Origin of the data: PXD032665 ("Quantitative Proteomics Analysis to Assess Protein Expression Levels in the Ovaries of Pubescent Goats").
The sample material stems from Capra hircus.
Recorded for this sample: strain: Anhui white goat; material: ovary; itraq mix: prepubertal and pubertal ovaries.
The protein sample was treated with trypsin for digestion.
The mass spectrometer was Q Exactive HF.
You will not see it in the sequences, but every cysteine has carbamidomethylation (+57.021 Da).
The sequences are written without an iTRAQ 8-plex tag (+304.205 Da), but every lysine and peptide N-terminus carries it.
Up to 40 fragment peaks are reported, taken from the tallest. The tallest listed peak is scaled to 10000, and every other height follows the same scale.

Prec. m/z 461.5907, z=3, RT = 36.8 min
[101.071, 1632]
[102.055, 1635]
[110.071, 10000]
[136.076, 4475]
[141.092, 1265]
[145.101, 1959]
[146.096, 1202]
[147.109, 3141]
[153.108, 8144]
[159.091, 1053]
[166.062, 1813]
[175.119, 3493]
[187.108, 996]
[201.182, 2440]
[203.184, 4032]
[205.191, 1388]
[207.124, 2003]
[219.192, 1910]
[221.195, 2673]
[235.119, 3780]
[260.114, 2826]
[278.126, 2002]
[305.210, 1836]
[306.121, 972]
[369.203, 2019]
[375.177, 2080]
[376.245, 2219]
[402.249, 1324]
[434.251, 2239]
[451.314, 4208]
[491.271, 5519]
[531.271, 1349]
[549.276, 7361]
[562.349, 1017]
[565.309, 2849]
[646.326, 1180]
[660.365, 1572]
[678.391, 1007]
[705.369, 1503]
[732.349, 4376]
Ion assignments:
  491.271 b2
  136.076 Imm-Y
  175.119 y1
  565.309 y4
  376.245 b1
  305.210 cleaved tag
  101.071 Imm-Q
  705.369 b4
  402.249 y3
  562.349 a3
  678.391 y5
First choice: ADVDLYQVR
Confidence in the match: 0.99
PTMs: only the fixed ones
Chemical formula: C54[13C]7H99N16[15N]O19
Theoretical neutral mass: 1381.7508 Da
Bonds covered: 6 of 8
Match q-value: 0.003
Observed mass: 1381.750 Da